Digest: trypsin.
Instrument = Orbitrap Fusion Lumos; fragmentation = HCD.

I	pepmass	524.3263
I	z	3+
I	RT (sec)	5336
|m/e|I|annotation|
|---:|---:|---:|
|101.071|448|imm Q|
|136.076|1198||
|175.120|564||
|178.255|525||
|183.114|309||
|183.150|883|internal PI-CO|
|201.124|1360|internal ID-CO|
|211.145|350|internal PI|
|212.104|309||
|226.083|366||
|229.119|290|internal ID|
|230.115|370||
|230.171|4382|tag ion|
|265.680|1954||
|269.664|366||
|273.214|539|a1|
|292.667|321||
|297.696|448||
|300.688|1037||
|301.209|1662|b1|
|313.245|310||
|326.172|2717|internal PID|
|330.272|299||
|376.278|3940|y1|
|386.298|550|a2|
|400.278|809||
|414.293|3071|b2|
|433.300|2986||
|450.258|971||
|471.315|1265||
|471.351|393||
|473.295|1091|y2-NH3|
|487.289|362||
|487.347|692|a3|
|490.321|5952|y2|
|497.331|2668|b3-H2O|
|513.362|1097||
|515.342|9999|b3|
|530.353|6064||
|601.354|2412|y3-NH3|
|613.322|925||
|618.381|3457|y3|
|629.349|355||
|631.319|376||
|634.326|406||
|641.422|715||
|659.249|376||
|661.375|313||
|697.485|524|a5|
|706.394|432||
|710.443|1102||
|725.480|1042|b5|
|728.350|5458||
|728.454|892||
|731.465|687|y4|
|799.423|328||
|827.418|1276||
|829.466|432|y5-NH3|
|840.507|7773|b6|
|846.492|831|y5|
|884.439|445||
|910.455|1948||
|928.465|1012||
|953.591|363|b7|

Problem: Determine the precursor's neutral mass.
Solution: 1569.957 Da, calculated as (m/z − 1.00728) × 3.

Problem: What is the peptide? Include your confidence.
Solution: (tmt)-ALTPIDIQNK(tmt) 0.99
Likely interfering peptide: (tmt)-GYYDVTLPGK(tmt)/3 at m/z 524.30, with y2 at 433.300, b2 at 450.258, y3 at 530.353, b3 at 613.322, b4 at 728.350, b5 at 827.418, b6 at 928.465